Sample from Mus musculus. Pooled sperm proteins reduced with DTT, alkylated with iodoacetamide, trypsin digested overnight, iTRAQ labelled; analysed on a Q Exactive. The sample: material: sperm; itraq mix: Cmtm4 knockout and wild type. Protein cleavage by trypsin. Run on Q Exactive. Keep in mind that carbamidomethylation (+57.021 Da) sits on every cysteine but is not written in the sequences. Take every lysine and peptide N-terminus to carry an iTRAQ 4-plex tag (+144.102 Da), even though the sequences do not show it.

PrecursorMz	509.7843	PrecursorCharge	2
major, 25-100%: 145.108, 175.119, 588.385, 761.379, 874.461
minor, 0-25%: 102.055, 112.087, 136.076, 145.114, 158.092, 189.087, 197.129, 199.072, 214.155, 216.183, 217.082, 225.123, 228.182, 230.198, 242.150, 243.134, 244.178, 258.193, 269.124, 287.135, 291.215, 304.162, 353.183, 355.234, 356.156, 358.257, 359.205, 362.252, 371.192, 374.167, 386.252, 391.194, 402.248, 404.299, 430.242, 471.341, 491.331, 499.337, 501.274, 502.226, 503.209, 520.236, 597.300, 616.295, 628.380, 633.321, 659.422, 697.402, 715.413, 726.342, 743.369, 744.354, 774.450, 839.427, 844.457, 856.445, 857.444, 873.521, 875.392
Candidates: {"LQLESER": "secure, 99%"}
Formula: C40[13C]3H75N12[15N]O15
Theoretical neutral mass: 1017.5577 Da
Precursor error: -3.5 ppm
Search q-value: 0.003
From protein: Transport and Golgi organization protein 1 homolog (Mia3, Q8BI84)
Species: Mus musculus
Observed mass: 1017.554 Da
Order not fixed by the main ion series: none
Fragment ions:
imm(E) 102.055
imm(R-NH3) 112.087
intact tag 145.108
y1-NH3 158.092
y1 175.119
int(ES-CO) 189.087
int(ES-H2O) 199.072
int(QL-CO) 214.155
int(ES) 217.082
int(LE-H2O) 225.123
a1 230.198
int(QL) 242.150
int(LE) 243.134
b1 258.193
y2-NH3 287.135
y2 304.162
int(QLE-H2O) 353.183
a2 358.257
int(QLE) 371.192
y3-NH3 374.167
b2 386.252
y3 391.194
a3 471.341
b3 499.337
prec-NH3 2+ 501.274
y4-H2O 502.226
y4-NH3 503.209
y4 520.236
y5-NH3 616.295
b4 628.380
y5 633.321
b5-H2O 697.402
b5 715.413
y6-H2O 743.369
y6-NH3 744.354
y6 761.379
b6 844.457